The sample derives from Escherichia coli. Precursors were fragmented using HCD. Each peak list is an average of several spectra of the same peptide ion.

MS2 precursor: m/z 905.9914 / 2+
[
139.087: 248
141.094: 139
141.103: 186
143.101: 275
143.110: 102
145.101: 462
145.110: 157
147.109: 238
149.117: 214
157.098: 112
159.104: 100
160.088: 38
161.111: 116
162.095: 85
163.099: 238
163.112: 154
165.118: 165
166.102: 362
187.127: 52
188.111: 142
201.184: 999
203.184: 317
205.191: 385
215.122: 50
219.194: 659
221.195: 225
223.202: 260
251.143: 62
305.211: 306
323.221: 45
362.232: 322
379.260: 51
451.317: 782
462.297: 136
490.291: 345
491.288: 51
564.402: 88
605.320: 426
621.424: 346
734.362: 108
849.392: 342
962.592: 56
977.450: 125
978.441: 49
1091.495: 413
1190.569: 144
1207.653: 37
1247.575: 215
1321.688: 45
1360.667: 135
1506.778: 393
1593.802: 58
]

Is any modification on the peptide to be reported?
Yes: an iTRAQ 8-plex tag on the N-terminus, deamidation on N3 and an iTRAQ 8-plex tag on K11.

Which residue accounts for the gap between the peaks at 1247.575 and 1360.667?
The gap equals 113.092 and corresponds to leucine or isoleucine (L/I), which has a residue mass of 113.084.

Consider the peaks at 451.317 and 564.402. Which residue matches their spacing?
The residue mass of leucine or isoleucine (L/I) is 113.084, which matches the gap of 113.085.

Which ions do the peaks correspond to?
y1 at 451.317, y2 at 564.402, y3 at 621.424, y6 at 962.592, y9 at 1321.688, b1 at 362.232, b2 at 490.291, b3 at 605.320, b4 at 734.362, b5 at 849.392, b6 at 977.450, b7 at 1091.495, b8 at 1190.569, b9 at 1247.575, b10 at 1360.667, a2 at 462.297, whole tag at 305.211, b2 13C at 491.288, b6 13C at 978.441

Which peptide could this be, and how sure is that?
(itraq8)-GQN(deam)EDQNVGIK(itraq8) (confidence 99%)

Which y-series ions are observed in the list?
y1, y2, y3, y6 and y9.